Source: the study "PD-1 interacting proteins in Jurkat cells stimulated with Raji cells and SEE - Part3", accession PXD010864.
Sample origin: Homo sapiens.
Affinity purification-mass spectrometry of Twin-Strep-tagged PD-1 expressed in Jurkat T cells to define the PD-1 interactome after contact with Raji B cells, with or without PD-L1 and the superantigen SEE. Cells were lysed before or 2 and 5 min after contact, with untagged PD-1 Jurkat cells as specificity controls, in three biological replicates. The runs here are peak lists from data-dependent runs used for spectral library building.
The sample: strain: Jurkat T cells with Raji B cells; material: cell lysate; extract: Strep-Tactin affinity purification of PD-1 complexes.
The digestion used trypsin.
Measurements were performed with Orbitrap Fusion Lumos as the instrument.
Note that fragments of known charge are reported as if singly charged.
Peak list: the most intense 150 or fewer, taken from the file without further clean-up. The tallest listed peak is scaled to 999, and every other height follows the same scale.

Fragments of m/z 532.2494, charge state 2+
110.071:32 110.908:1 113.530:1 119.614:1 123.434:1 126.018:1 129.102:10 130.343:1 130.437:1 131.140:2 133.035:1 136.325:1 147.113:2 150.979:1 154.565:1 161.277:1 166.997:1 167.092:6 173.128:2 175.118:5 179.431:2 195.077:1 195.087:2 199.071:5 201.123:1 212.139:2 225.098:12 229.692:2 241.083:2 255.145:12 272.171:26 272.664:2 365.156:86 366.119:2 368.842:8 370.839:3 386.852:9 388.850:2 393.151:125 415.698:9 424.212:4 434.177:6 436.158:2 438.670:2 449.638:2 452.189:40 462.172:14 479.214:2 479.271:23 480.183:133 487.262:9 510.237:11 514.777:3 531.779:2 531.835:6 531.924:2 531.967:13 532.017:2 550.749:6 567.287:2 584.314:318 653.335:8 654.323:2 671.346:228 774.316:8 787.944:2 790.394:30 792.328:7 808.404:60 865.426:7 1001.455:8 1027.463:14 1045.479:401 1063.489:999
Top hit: TN(-17.03)GHSPSQPR - about even, 40%
Marked peaks: 1063.49 = p+, 584.31 = y5+, 671.35 = y6+, 480.18 = b5+, 393.15 = b4+, 365.16 = a4+, 808.40 = y7+, 452.19 = a5+, 110.07 = immonium H, 790.39 = y7-H2O+, 272.17 = y2+, 462.17 = b5-H2O+, 255.15 = y2-NH3+, 487.26 = y4+, 653.34 = y6-H2O+, 774.32 = b8-H2O+, 865.43 = y8+, 792.33 = b8+, 199.07 = b2+, 175.12 = y1+, 424.21 = y8-H2O++, 567.29 = y5-NH3+, 654.32 = y6-NH3+